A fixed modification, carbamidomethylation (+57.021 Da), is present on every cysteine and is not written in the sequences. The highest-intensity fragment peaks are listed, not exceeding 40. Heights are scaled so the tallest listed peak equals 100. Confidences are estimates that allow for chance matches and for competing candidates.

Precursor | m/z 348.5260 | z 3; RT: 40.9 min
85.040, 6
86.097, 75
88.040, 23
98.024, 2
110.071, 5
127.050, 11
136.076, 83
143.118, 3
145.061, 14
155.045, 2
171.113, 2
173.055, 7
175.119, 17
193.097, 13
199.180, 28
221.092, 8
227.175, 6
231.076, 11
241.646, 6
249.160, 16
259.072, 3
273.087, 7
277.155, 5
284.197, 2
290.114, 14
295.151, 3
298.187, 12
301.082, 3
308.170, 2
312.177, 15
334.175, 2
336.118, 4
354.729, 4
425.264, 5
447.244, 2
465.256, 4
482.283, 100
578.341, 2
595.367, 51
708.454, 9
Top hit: DGYLLGLHR
Estimated confidence: high
Theoretical neutral mass: 1042.5560 Da
Backbone bonds with an ion: 7 of 8
Neutral mass: 1042.556 Da
Order taken from the database: D1-G2
Peak labels: 86.097 = L/I immonium, 88.040 = a1, 110.071 = H immonium, 136.076 = Y immonium, 143.118 = internal-LG-28, 145.061 = a2, 155.045 = b2-18, 171.113 = internal-LG, 173.055 = b2, 175.119 = y1, 193.097 = internal-GY-28, 199.180 = internal-LL-28, 221.092 = internal-GY, 227.175 = internal-LL, 241.646 = y4(2+), 249.160 = internal-YL-28, 277.155 = internal-YL, 284.197 = internal-LLG, 295.151 = y2-17, 298.187 = y5(2+), 308.170 = internal-GLH, 312.177 = y2, 334.175 = internal-GYL, 336.118 = b3, 354.729 = y6(2+), 425.264 = y3, 465.256 = y4-17, 482.283 = y4, 578.341 = y5-17, 595.367 = y5, 708.454 = y6

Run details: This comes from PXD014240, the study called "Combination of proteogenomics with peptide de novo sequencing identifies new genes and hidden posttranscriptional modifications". Sample source (organism): Sordaria macrospora. Experimental condition: strain: R19027 (wild type); genotype: wild type; genome: PRJNA391581; material: mycelium; time: 7 days; medium: BMM liquid medium; method: trypsin digestion, pH 8. The digest was prepared with trypsin.